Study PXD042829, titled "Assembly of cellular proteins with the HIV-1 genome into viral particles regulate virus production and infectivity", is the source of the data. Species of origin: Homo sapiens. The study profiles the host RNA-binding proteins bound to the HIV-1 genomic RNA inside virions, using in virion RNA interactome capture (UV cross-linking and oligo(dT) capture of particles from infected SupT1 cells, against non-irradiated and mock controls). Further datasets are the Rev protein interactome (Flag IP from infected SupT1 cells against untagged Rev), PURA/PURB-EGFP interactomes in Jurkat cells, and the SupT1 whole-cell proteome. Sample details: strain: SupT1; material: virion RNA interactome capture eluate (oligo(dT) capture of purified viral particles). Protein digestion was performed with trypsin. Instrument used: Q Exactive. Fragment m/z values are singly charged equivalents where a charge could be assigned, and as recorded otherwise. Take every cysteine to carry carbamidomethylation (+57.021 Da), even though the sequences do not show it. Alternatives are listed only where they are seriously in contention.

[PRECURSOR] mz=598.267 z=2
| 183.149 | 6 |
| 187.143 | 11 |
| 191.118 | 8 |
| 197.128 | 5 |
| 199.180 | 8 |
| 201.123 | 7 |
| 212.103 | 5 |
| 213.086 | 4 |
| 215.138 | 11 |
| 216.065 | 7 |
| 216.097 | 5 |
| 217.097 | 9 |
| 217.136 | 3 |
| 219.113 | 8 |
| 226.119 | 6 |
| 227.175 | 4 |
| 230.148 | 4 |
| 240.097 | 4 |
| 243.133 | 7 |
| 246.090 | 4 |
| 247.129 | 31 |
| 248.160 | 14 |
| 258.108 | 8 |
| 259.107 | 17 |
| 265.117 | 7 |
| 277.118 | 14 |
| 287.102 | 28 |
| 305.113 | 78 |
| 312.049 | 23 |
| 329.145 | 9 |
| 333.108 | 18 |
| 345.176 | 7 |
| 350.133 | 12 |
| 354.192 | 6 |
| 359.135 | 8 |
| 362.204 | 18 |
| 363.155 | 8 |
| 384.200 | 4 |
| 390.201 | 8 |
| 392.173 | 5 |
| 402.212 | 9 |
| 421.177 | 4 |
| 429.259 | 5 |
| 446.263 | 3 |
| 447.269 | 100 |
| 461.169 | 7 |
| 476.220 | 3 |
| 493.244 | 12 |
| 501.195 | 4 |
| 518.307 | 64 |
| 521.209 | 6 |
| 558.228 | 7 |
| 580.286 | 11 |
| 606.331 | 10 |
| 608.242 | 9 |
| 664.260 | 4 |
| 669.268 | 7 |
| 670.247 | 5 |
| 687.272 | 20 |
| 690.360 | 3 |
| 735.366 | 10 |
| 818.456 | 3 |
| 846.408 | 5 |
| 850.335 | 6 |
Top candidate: WGDAGAEYVVE
Confidence: 0.80
Also possible: anything else 0.20
Precursor neutral mass: 1194.519 Da
Fragment matches: y2 = 247.129; b3 = 359.135; b6 = 558.228; b7 = 687.272; b8 = 850.335; b7-H2O = 669.268